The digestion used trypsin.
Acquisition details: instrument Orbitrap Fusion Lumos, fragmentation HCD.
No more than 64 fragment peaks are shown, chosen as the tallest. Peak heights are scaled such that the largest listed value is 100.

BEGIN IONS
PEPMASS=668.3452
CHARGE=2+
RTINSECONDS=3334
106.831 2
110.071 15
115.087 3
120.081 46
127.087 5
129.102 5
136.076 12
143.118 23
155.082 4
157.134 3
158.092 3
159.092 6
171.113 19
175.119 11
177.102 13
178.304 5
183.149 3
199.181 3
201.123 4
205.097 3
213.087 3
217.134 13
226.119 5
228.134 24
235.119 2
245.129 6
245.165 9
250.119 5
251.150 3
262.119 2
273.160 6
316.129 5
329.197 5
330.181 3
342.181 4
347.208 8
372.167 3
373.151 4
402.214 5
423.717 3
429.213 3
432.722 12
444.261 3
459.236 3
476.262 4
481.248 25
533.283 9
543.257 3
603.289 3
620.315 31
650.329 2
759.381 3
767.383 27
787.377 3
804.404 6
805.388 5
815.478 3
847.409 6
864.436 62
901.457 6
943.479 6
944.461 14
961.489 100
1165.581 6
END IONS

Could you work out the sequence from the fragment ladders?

A precursor at m/z 668.3452 with charge 2+ means a neutral mass of 1334.676 Da.

y series, C-terminal residue first, counted from water plus a proton (19.018):
y1 175.119: +156.101 = R
y(n) 476.262: +301.143 = a gap, not read here
y(n) 533.283: +57.021 = G
y(n) 620.315: +87.032 = S
y(n) 767.383: +147.068 = F
y(n) 864.436: +97.053 = P
y(n) 961.489: +97.053 = P
y(n) 1165.581: +204.092 = maybe F + G; order not shown
Whole peptide (MH+) minus the last y ion: 170.10 = maybe A + V, or G + L/I; order not shown

b series, N-terminal end first, starting from the mass of a proton (1.007):
b2 171.113: +170.106 = maybe A + V, or G + L/I; order not shown
b3 228.134: +57.021 = G

Between the cleavages of b 228.134 and y 961.489, by the precursor mass: 147.07 = F

Putting the steps together: <gap 170.106>GFPPFSG<gap 301.143>R. This is not a full sequence.

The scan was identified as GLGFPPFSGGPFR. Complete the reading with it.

GL weighs 170.106, for the gap of 170.106.
GPF weighs 301.143, for the gap of 301.143.
Peptide mass: 1334.677 Da (calculated).

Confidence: 99%
Interpreted peaks: 120.081 (imm. F), 127.087 (GP-CO internal), 143.118 (a2), 155.082 (GP internal), 158.092 (y1-NH3), 171.113 (b2), 175.119 (y1), 177.102 (GF-CO internal), 205.097 (GF internal), 217.134 (FP-CO internal), 228.134 (b3), 245.129 (FP internal), 342.181 (FPP internal), 402.214 (y3-NH3), 423.717 (y8-H2O 2+), 429.213 (PPFS internal), 432.722 (y8 2+), 459.236 (y4-NH3), 476.262 (y4), 481.248 (y9 2+), 533.283 (y5), 543.257 (PPFSGG internal), 603.289 (y6-NH3), 620.315 (y6), 767.383 (y7), 847.409 (y8-NH3), 864.436 (y8), 943.479 (y9-H2O), 944.461 (y9-NH3), 961.489 (y9), 1165.581 (y11)